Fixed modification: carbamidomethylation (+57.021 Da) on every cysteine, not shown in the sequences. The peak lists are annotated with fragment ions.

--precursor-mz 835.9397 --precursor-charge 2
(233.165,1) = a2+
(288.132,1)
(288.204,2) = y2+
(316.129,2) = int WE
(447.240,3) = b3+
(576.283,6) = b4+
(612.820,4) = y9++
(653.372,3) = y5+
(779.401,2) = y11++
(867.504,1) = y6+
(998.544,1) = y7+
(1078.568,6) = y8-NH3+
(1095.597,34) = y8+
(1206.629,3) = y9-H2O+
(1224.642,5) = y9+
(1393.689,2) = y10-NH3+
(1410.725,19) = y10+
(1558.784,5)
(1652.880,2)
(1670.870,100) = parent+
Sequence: LFWEPMK[hydroxyisobutyryl]IHDIR
Assignment confidence: 90%
Lower-ranked matches: none in contention
Modified residues: hydroxyisobutyrylation on K7
Molecular formula: C79H119N19O19S
Source protein: Glutathione peroxidase 3 (Gpx3, P46412)
Protein positions: 169-180
Organism: Mus musculus
Neutral mass: 1669.865 Da
Residues the ladder does not order: I8-D10, I11-R12

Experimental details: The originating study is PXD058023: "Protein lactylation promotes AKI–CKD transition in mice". The material is from Mus musculus. The study asks whether protein lactylation drives the transition from acute kidney injury to chronic kidney disease in mice. Severe and moderate ischemic AKI models (35 or 25 min bilateral renal ischemia) were compared, and the lactylome of kidney tissue was profiled over time after injury. The sample: material: kidney. Digestion protease: trypsin. MS instrument: timsTOF Pro. Note that fragments of known charge are reported as if singly charged.